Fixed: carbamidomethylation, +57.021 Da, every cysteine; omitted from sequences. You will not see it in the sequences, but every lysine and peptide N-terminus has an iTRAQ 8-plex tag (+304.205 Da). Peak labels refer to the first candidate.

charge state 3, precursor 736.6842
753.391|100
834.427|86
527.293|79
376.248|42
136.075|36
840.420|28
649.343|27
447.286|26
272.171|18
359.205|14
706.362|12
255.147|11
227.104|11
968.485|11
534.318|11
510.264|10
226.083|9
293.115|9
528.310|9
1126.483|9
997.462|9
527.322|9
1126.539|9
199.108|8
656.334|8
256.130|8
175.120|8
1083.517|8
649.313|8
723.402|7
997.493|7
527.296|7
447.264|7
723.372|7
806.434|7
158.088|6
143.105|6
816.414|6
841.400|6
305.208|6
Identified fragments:
- 136.075: imm Y
- 175.120: y1
- 199.108: PE-CO internal
- 227.104: PE internal
- 255.147: y2-NH3
- 256.130: PAS internal
- 272.171: y2
- 293.115: YE internal
- 359.205: y3
- 376.248: b1
- 447.286: b2
- 510.264: y5-NH3
- 527.293: y5
- 534.318: b3
- 649.343: b4
- 656.334: y6
- 706.362: b5
- 753.391: y7
- 806.434: a6
- 816.414: b6-H2O
- 834.427: b6
- 840.420: y8
- 968.485: y9
- 997.493: b7
- 1126.539: b8
Potential peptides:
- AASDGQYENQSPEPASPR, 99%
Mods: only the fixed ones | Elemental formula: C85[13C]7H142N27[15N]O35 | Theoretical neutral mass: 2207.0398 Da | Mass error: -4.1 ppm | Bond coverage: 16 of 17 | Taxon: Felis catus | Precursor neutral mass: 2207.031 Da | Order not fixed by the main ion series: P14-A15

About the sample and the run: The sample was prepared from Felis catus. Recorded for this sample: time: 7 days post-infection. Enzyme used for proteolysis: trypsin. Instrument = TripleTOF 5600.